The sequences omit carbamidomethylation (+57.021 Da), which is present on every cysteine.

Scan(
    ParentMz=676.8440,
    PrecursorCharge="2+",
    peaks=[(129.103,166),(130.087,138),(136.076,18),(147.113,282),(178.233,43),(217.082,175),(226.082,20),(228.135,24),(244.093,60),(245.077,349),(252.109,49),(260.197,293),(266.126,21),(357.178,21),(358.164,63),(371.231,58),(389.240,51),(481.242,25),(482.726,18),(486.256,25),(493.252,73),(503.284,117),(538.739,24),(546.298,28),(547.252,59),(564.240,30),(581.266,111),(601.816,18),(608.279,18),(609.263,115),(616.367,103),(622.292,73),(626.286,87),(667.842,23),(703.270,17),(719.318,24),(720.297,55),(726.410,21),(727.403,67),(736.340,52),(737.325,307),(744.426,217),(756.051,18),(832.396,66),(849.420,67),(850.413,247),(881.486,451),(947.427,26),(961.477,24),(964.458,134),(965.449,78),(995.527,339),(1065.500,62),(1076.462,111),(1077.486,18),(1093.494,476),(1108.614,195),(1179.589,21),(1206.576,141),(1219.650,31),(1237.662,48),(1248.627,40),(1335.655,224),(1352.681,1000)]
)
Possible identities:
1. DELNHQINELK, 99%
Share of listed intensity explained: 88% | Bond coverage: 10 of 10 | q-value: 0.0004 | Neutral mass: 1351.673 Da | Specificity: one end was not made by the enzyme
Assignments: y1-H2O (129.103); y1-NH3 (130.087); y1 (147.113); a2 (217.082); int. NE-H2O (226.082); int. LN (228.135); int. NE (244.093); b2 (245.077); int. NH (252.109); y2 (260.197); int. HQ (266.126); int. ELN (357.178); b3 (358.164); y3-H2O (371.231); y3 (389.240); b8++ (482.726); y4-NH3 (486.256); int. LNHQ (493.252); y4 (503.284); b9-NH3++ (538.739); y9-NH3++ (546.298); b9++ (547.252); a5 (581.266); b5 (609.263); y5 (616.367); prec-H2O++ (667.842); b6-H2O (719.318); b6-NH3 (720.297); y6-H2O (726.410); y6-NH3 (727.403); b6 (737.325); y6 (744.426); b7-H2O (832.396); b7 (850.413); y7 (881.486); b8-NH3 (947.427); b8 (964.458); y8 (995.527); a9 (1065.500); b9-NH3 (1076.462); b9 (1093.494); y9 (1108.614); b10 (1206.576); y10-H2O (1219.650); y10 (1237.662); prec (1352.681)

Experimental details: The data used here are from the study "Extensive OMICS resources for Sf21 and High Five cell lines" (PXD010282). Species in the dataset: Spodoptera frugiperda and Trichoplusia ni. Sample details: strain: High Five; material: cells; extract: tryptic peptides, high pH reversed-phase prefractionated; method: MaxQuant Andromeda peak list, HCD FTMS. Protease: trypsin. The software merged each recognised isotope cluster into one peak at charge 1.